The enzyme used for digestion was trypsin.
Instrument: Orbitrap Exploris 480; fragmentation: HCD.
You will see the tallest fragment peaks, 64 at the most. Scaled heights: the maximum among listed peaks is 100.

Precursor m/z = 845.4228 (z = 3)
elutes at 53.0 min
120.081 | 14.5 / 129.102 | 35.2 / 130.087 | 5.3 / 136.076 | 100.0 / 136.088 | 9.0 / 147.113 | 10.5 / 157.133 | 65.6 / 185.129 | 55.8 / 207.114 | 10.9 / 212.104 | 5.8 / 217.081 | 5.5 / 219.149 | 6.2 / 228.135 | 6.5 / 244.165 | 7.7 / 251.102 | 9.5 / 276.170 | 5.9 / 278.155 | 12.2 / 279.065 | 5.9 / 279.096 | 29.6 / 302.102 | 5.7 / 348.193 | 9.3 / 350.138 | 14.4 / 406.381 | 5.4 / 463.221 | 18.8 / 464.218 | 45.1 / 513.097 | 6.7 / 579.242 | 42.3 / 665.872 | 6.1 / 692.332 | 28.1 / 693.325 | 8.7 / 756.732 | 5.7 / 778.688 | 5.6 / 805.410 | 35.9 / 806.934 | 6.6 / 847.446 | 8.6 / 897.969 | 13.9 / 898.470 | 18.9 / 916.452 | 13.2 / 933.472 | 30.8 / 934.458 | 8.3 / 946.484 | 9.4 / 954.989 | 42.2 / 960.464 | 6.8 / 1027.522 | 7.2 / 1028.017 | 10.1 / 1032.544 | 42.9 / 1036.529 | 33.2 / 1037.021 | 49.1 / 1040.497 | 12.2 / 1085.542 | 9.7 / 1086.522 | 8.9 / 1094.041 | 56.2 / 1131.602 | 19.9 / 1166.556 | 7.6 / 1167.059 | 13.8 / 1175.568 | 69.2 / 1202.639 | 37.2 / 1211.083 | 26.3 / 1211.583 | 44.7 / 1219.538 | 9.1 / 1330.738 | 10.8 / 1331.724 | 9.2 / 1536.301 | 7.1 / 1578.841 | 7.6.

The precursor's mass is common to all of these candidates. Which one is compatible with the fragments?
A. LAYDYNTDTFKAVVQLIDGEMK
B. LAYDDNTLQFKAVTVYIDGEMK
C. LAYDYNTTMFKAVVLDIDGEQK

The answer is A, LAYDYNTDTFKAVVQLIDGEMK.

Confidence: very high, 99%
Explained peaks: 120.08 = Imm-F, 129.10 = y1-H2O, 130.09 = y1-NH3, 136.08 = Imm-Y, 147.11 = y1, 157.13 = a2, 185.13 = b2, 217.08 = TD internal, 228.14 = VQ internal, 251.10 = YD-CO internal, 276.17 = FK internal, 278.16 = y2, 279.10 = YD internal, 348.19 = b3, 350.14 = AYD internal, 463.22 = b4, 464.22 = y4, 579.24 = y5, 665.87 = y12^2, 692.33 = y6, 693.33 = b12-H2O^2, 805.41 = y7, 847.45 = y15^2, 897.97 = y16^2, 898.47 = y16^2 isotope, 916.45 = y8-NH3, 933.47 = y8, 946.48 = y17-NH3^2, 954.99 = y17^2, 1027.52 = b18-NH3^2, 1028.02 = y18-NH3^2, 1032.54 = y9, 1036.53 = y18^2, 1037.02 = y18^2 isotope, 1085.54 = y19-NH3^2, 1094.04 = y19^2, 1131.60 = y10, 1166.56 = y20-H2O^2, 1167.06 = y20-NH3^2, 1175.57 = y20^2, 1202.64 = y11, 1211.08 = y21^2, 1211.58 = y21^2 isotope, 1330.74 = y12, 1578.84 = y14